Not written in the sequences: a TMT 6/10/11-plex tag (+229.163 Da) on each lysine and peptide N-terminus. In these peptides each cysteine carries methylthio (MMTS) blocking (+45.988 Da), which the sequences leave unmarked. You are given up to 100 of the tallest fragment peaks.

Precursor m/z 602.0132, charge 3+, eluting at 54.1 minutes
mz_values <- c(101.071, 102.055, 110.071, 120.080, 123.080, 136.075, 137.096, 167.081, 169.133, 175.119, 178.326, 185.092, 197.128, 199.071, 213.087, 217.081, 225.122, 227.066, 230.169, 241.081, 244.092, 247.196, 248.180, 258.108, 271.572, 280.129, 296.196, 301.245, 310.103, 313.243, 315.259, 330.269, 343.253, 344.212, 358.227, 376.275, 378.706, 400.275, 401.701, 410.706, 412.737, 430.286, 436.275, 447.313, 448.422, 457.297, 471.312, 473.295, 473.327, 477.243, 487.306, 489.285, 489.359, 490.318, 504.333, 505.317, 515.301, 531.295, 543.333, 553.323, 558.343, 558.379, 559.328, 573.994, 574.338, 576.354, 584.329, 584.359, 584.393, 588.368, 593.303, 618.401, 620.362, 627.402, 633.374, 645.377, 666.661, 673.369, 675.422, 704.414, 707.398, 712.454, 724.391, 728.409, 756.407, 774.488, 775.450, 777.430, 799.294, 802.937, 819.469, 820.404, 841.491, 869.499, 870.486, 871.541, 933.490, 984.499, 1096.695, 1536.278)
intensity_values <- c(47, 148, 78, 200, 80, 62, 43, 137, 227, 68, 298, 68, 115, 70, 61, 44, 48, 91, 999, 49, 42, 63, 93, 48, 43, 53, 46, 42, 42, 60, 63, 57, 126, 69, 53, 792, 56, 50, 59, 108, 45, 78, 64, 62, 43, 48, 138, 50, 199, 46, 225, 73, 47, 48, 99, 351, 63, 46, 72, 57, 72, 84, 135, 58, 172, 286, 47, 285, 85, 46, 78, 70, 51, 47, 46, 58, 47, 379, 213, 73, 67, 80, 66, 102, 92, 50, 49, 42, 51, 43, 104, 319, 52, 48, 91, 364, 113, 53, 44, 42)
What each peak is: y1+ (376.275); y2+ (505.317); y3+ (576.354); y4+ (675.422); y5+ (774.488); y6+ (871.541); y6++ (436.275); b1+ (343.253); b2+ (430.286); b3+ (559.328); b4+ (673.369); b5+ (820.404); b6+ (933.490); y2-H2O+ (487.306); y3-H2O+ (558.343); b5-CH4SO+ (756.407); a1+ (315.259); a4+ (645.377); int. PVV (296.196); imm(E) (102.055); cleaved tag (230.169)
Top hit: ISENM[Oxidation]IPVVAEK (near certain)
Elemental formula: C74[13C]8H140N16[15N]2O24S; Theoretical neutral mass: 1803.0218 Da; Precursor mass error: -2.2 ppm; Intensity explained: 45%; From protein: Carboxylesterase 1D (Ces1d, Q8VCT4); Species: Mus musculus; Observed mass: 1803.018 Da

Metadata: The biological source of the sample is Mus musculus. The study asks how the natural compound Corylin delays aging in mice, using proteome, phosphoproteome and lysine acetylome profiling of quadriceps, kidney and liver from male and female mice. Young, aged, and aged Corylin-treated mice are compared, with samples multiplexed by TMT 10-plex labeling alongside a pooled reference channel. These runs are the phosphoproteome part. The sample was digested using trypsin. Recorded on Orbitrap Fusion Lumos.